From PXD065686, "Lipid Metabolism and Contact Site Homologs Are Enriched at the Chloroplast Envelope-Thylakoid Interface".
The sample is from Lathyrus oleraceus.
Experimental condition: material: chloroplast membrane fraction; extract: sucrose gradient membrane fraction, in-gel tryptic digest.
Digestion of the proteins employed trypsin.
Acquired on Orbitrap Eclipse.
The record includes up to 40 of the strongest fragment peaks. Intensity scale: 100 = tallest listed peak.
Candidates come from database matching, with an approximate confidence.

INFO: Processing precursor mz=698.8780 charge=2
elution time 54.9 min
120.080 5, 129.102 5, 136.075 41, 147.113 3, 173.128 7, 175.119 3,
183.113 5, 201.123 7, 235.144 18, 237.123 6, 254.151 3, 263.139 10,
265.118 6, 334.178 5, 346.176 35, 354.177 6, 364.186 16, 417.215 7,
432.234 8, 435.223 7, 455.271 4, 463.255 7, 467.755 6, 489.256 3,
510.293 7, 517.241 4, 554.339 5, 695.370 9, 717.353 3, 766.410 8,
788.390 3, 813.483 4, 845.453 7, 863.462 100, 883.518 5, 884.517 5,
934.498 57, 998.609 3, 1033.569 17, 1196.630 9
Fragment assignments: 147.11 y1 | 510.29 y4 | 695.37 y6 | 766.41 y7 | 863.46 y8 | 432.23 y8²⁺ | 934.50 y9 | 467.76 y9²⁺ | 1033.57 y10 | 1196.63 y11 | 201.12 b2 | 364.19 b3 | 463.26 b4 | 129.10 y1-H2O | 845.45 y8-H2O | 183.11 b2-H2O | 346.18 b3-H2O | 173.13 a2 | 235.14 int YV-CO | 237.12 int TY-CO | 263.14 int YV | 265.12 int TY | 334.18 int YVA | 354.18 int PAGQ | 435.22 int TYVA | 517.24 int PAGQY | 136.08 Y immonium
First choice: VTYVAPAGQYSLK
Conf.: 99%
Competing matches: none
Modifications: none | Formula: C65H101N15O19 | Error: +1.2 ppm | Matched intensity: 89% | Bonds covered: 8 of 12 | Protein: V-type proton ATPase catalytic subunit A (KIW84_076861, A0A9D4VYX9) | Location: 178-190 | Order not fixed by the main ion series: V1-T2, G8-Q9, Y10-L12